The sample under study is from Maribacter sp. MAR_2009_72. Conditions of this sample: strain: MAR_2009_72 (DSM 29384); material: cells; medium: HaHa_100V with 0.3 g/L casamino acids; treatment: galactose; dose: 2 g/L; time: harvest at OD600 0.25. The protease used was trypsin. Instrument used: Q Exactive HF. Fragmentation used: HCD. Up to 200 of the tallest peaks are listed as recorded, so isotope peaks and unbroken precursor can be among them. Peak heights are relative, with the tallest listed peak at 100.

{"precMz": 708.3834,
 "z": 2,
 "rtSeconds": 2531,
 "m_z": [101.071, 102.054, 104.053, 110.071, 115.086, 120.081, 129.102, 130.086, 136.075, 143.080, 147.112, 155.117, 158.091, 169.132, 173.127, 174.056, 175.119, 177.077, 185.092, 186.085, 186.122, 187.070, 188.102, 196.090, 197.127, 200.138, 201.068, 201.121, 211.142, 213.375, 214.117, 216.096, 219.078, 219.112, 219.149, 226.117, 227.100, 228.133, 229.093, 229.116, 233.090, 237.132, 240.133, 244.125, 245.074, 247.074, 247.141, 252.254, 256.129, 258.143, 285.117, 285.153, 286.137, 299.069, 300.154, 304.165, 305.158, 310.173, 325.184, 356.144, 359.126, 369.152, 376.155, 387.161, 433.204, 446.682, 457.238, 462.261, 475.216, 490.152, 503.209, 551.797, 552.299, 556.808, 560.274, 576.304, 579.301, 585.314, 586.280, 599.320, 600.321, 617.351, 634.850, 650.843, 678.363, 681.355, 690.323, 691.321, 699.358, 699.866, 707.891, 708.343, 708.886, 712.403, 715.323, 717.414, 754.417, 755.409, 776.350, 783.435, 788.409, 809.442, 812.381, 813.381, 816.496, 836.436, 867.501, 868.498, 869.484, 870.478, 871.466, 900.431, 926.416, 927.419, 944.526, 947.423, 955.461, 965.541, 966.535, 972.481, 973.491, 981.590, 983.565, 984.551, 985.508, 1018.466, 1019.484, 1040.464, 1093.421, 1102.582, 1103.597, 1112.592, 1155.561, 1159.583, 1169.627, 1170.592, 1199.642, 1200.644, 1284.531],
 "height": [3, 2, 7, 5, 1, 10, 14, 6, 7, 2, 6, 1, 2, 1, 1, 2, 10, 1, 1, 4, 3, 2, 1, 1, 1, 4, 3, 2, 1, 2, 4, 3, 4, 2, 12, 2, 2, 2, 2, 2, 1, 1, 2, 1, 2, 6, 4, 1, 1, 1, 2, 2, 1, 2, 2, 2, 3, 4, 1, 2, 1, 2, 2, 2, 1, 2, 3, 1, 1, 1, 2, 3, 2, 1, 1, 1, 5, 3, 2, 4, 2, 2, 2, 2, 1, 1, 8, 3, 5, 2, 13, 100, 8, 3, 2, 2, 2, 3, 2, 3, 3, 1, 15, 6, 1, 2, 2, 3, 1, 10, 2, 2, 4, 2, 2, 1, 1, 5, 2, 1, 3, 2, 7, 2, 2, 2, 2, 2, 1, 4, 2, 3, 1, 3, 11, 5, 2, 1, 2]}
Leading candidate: FVGELSALHTSVR
Chance of being right: 99%
PTMs: none; Molecular formula: C63H102N18O19; Calculated mass: 1414.7569 Da; Mass error: -3.3 ppm; Intensity explained: 22%; Precursor neutral mass: 1414.752 Da
Marked peaks: 102.054 [imm. E], 110.071 [imm. H], 120.081 [imm. F], 158.091 [y(1)-NH3], 175.119 [y(1)], 219.149 [a(2)], 247.141 [b(2)], 286.137 [int. VGE], 300.154 [int. GEL], 304.165 [b(3)], 433.204 [b(4)], 462.261 [y(4)], 556.808 [y(10)++], 576.304 [y(11)-H2O++], 585.314 [y(11)++], 599.320 [y(5)], 600.321 [y(5) iso1], 634.850 [y(12)++], 712.403 [y(6)], 783.435 [y(7)], 870.478 [y(8)], 965.541 [y(9)-H2O], 966.535 [y(9)-H2O iso1], 983.565 [y(9)], 1112.592 [y(10)], 1169.627 [y(11)]